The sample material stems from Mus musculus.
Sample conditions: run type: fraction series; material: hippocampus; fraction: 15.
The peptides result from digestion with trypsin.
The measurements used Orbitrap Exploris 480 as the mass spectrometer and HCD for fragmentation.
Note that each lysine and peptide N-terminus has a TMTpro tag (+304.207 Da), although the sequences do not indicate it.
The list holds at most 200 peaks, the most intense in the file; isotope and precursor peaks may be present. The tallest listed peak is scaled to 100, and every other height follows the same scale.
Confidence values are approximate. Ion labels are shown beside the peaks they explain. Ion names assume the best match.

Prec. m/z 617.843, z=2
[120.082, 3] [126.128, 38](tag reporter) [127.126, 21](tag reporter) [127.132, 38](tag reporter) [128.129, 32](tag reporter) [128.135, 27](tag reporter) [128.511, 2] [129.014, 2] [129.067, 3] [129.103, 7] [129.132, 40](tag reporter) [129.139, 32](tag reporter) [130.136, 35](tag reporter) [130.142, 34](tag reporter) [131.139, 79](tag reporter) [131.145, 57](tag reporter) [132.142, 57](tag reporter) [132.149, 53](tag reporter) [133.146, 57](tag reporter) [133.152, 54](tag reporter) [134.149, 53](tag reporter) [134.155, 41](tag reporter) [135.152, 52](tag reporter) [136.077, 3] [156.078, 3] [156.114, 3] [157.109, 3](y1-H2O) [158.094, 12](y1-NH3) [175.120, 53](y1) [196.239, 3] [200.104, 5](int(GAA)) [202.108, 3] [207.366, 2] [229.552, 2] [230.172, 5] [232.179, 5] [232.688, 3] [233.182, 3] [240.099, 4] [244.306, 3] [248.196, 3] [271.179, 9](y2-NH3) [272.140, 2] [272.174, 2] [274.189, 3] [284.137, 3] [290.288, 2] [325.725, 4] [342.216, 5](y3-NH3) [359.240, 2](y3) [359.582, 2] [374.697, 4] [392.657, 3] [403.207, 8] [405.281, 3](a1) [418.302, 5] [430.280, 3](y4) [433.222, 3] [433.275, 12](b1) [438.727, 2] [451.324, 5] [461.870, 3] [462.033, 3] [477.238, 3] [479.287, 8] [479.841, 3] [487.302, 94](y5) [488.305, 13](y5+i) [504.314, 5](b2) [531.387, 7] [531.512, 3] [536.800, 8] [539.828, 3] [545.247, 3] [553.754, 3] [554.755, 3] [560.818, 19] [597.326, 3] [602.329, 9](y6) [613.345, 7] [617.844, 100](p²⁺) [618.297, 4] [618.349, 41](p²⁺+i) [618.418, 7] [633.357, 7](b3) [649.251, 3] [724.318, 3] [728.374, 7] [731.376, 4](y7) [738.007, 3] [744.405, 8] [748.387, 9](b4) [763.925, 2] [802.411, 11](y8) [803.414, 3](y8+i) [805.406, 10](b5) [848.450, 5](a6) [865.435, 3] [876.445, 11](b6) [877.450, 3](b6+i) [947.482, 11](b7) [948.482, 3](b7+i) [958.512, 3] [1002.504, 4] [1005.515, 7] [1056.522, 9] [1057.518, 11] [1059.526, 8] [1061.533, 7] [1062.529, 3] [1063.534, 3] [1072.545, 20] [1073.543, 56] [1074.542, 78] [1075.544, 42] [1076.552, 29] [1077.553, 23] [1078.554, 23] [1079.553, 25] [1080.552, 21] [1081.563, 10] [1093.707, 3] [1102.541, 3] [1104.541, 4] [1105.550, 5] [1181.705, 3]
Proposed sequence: QAEDGAALR, probability 99%
Modified residues: only the fixed ones; Calculated monoisotopic mass: 1233.6638 Da; Explained intensity: 66%; Cleavages seen: 8 of 8; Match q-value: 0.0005; Protein match: Centriolar coiled-coil protein of 110 kDa (Ccp110, Q7TSH4); Residues: 181-189; Taxon: Mus musculus; Observed mass: 1233.671 Da; Stretches of unproven order: none